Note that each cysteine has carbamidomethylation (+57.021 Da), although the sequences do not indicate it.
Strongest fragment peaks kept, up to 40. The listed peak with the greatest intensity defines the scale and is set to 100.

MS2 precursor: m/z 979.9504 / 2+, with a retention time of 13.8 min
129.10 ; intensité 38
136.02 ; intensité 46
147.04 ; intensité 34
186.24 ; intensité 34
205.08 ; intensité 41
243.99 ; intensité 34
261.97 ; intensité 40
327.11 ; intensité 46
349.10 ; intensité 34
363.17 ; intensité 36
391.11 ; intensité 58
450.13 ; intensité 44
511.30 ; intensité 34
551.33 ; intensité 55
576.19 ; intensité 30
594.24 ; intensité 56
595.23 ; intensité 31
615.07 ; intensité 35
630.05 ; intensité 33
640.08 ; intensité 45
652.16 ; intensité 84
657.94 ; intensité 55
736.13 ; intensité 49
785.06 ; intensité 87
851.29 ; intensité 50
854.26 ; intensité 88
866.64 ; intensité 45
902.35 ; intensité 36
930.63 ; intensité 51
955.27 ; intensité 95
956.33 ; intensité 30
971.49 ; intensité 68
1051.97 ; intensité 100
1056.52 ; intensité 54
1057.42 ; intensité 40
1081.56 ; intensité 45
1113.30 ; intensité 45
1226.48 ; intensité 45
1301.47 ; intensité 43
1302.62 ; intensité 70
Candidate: M[Oxidation]GGEGPIGSTTTTTTTTSSR (0.99)
Precursor mass error: -1.8 ppm | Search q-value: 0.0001 | Protein match: DREAM (Strica, Q7KHK9) | Observed mass: 1957.886 Da | Order taken from the database: M1-G2, G3-E4, G5-I7, G8-T10, S18-R20
Peak annotations: 205.08 (b2), 261.97 (y2 or b3), 349.10 (y3), 391.11 (b4), 450.13 (y4), 551.33 (y5), 640.08 (b7-H2O), 652.16 (y6), 657.94 (b7), 785.06 (y16 2+), 854.26 (y8), 955.27 (y9), 956.33 (y9 13C), 1056.52 (y10), 1057.42 (y10 13C), 1301.47 (y13)

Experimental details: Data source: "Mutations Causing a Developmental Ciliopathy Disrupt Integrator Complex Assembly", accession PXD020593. Species in the dataset: Drosophila melanogaster and Homo sapiens. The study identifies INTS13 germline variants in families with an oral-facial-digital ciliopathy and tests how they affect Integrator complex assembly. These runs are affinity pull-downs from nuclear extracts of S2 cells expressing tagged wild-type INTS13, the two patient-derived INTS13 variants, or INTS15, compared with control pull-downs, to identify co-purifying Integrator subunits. The proteins underwent trypsin digestion. For these measurements the instrument was Orbitrap Fusion. Low-resolution MS/MS; allow 0.5 m/z on fragment masses.